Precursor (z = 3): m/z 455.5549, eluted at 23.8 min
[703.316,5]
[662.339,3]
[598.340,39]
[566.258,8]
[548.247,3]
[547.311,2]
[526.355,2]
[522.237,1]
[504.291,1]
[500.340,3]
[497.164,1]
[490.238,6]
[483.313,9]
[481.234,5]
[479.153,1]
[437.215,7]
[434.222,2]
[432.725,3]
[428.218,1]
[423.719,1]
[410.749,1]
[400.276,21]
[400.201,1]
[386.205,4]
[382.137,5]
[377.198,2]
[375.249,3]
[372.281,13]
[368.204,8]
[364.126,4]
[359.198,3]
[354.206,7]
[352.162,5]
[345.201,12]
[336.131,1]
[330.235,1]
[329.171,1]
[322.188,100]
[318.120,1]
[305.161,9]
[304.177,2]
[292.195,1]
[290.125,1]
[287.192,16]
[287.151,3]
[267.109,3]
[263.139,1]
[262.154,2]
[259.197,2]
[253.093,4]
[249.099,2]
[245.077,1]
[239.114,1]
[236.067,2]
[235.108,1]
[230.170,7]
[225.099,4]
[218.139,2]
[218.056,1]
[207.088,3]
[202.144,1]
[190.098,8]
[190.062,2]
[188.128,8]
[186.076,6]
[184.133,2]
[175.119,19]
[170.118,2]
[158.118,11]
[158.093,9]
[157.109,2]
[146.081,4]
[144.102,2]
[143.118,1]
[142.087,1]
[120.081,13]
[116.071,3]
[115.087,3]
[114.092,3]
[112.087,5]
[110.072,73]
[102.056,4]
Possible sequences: {"(tmt)-GLM(ox)DHEDFR": "99%"}
Elemental formula: C55[13C]4H90N15[15N]O19S | Calculated monoisotopic mass: 1363.6393 Da | Error: +2.6 ppm | Backbone bonds with an ion: 8 of 8 | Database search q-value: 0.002 | Protein: Alpha-actinin-2 (Actn2, Q9JI91) | Position in protein: 771-779 | Specificity: one end was not made by the enzyme
Ions assigned: 102.056 -> imm E | 110.072 -> imm H | 112.087 -> imm R-NH3 | 120.081 -> imm F | 157.109 -> y1-H2O | 158.093 -> y1-NH3 | 175.119 -> y1 | 225.099 -> internal DH-CO | 230.170 -> whole tag | 239.114 -> internal HE-CO | 245.077 -> internal ED | 249.099 -> internal HE-H2O | 253.093 -> internal DH | 259.197 -> a1 | 267.109 -> internal HE | 287.192 -> b1 | 304.177 -> y2-H2O | 305.161 -> y2-NH3 | 322.188 -> y2 | 352.162 -> y5++ | 364.126 -> internal DHE-H2O | 372.281 -> a2 | 382.137 -> internal DHE | 400.201 -> b5++ | 400.276 -> b2 | 434.222 -> parent-CH4SO+++ | 437.215 -> y3 | 483.313 -> b3-CH4SO | 497.164 -> internal DHED | 522.237 -> b7++ | 547.311 -> b3 | 548.247 -> y4-H2O | 566.258 -> y4 | 598.340 -> b4-CH4SO | 662.339 -> b4 | 703.316 -> y5

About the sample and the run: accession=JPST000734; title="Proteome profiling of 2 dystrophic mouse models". Sample from Mus musculus. Experimental condition: strain: C57BL/6 background; material: tibialis anterior muscle; health: mixed: healthy and Duchenne muscular dystrophy models; time: 16 weeks of age; multiplexed genotypes: wild type, mdx, mdx52 (3 mice each); fraction: IEF fraction 47. The protein sample was treated with trypsin for digestion. Which instrument and fragmentation? Q Exactive and HCD.